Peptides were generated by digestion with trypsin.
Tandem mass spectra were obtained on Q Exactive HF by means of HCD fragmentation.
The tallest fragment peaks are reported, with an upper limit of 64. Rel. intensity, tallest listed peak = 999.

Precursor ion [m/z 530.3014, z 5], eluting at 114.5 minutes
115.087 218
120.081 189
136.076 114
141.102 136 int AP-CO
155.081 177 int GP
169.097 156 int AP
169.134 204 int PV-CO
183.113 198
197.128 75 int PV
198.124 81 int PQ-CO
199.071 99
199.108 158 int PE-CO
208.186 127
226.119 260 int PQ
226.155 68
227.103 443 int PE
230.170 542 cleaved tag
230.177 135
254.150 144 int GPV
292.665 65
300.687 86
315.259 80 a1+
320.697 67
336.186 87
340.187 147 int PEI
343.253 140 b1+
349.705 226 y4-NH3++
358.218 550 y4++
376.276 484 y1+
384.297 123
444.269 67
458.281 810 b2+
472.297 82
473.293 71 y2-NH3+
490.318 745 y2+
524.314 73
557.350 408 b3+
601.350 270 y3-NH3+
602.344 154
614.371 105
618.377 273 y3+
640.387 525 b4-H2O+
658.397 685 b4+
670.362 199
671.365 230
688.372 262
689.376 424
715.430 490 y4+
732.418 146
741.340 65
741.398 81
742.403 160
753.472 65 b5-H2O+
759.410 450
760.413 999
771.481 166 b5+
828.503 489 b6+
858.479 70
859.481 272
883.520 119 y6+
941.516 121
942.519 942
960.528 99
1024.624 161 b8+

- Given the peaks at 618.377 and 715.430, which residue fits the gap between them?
  Between the peaks lies a gap of 97.053, matching proline (P), for which the residue mass is 97.053.

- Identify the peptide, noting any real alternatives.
  [TMT6plex]-LDVTLGPVPEIGGSEAPAPQNK[TMT6plex]
Assignment confidence: very high

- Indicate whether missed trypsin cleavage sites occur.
  Zero missed sites.